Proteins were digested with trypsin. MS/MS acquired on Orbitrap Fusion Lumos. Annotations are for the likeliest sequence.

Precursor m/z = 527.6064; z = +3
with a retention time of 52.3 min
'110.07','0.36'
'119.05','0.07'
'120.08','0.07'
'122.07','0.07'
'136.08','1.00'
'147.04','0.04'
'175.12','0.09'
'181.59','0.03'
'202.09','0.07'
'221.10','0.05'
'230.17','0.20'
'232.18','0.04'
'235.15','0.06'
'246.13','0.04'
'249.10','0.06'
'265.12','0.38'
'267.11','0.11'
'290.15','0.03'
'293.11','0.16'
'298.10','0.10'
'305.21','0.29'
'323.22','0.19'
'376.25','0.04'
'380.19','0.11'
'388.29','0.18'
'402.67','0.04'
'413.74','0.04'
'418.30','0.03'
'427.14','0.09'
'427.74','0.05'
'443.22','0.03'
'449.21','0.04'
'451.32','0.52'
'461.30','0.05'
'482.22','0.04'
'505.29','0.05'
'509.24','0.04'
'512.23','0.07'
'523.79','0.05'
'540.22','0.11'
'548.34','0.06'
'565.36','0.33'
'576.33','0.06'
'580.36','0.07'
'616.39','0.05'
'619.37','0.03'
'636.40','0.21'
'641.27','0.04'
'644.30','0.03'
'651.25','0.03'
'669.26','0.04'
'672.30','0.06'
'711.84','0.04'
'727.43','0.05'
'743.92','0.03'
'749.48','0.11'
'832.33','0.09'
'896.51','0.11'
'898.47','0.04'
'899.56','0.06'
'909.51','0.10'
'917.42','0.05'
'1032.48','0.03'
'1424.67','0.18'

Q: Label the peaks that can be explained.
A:
mz,ion
451.32,y(1) +K(tmtpro)
565.36,y(2) +N
636.40,y(3) +A
749.48,y(4) +L
909.51,y(5) +C(cam)
523.79,y(6)++ +H
293.11,b(2) +YE
672.30,b(5) +IEH
832.33,b(6) +C(cam)
548.34,y(2)-NH3
619.37,y(3)-NH3
265.12,a(2)
644.30,a(5)
249.10,internal EH-H2O
267.11,internal EH
298.10,internal HC(cam)
380.19,internal IEH
427.14,internal EHC(cam)
482.22,internal HC(cam)LA
509.24,internal EIEH
540.22,internal IEHC(cam)
110.07,Imm-H
136.08,Imm-Y
305.21,intact tag

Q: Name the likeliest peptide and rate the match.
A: YEIEHC(cam)LANK(tmtpro)
Probability correct: 0.99

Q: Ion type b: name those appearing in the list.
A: b2, b5 and b6.